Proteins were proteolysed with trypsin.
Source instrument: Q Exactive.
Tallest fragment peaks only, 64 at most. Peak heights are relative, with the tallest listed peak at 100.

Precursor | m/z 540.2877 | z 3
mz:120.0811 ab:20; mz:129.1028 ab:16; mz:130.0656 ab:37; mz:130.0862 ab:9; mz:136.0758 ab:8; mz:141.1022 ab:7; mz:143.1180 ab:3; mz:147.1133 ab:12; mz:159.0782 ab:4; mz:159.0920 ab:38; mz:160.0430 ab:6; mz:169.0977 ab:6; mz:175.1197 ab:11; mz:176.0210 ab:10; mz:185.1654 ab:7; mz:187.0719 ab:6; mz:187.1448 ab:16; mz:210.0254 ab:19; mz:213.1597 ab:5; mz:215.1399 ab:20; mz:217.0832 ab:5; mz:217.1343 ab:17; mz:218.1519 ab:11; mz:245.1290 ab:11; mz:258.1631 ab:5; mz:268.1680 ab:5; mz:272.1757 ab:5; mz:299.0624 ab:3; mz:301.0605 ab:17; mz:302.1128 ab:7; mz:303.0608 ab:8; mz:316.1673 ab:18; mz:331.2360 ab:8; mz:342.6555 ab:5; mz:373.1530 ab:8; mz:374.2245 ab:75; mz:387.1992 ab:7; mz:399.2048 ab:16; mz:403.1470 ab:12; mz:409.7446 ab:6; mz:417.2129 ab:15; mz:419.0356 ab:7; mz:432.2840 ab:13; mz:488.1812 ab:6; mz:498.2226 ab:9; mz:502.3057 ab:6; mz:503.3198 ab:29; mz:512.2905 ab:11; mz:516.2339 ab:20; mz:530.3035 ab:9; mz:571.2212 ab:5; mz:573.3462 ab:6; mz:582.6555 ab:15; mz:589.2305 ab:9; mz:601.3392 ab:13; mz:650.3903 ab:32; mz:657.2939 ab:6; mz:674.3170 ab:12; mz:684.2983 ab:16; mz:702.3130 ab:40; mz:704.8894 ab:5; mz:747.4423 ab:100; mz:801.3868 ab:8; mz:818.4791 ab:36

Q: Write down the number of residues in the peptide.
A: A total of 15 residues.

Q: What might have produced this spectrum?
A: LTDADWVAPFATLAK
Probability: 0.99
Not ruled out: nothing close

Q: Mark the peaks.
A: immonium F (120.0811) | y1-H2O (129.1028) | y1-NH3 (130.0862) | int. AP-CO (141.1022) | y1 (147.1133) | int. DA-CO (159.0782) | immonium W (159.0920) | int. AP (169.0977) | int. DA (187.0719) | a2 (187.1448) | b2 (215.1399) | int. TD (217.0832) | int. PF-CO (217.1343) | y2 (218.1519) | int. PF (245.1290) | int. VAP (268.1680) | int. DW (302.1128) | int. APF (316.1673) | y3 (331.2360) | int. ADW (373.1530) | y7++ (374.2245) | int. TDAD (403.1470) | y8++ (409.7446) | int. PFAT (417.2129) | y4 (432.2840) | int. DADW (488.1812) | b5-H2O (498.2226) | y5 (503.3198) | b5 (516.2339) | int. PFATL (530.3035) | int. PFATLA (601.3392) | y6 (650.3903) | a6 (674.3170) | b6-H2O (684.2983) | b6 (702.3130) | y7 (747.4423) | b7 (801.3868) | y8 (818.4791)

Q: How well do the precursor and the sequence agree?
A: Calculation gives m/z 540.2874, hence an error of +0.6 ppm.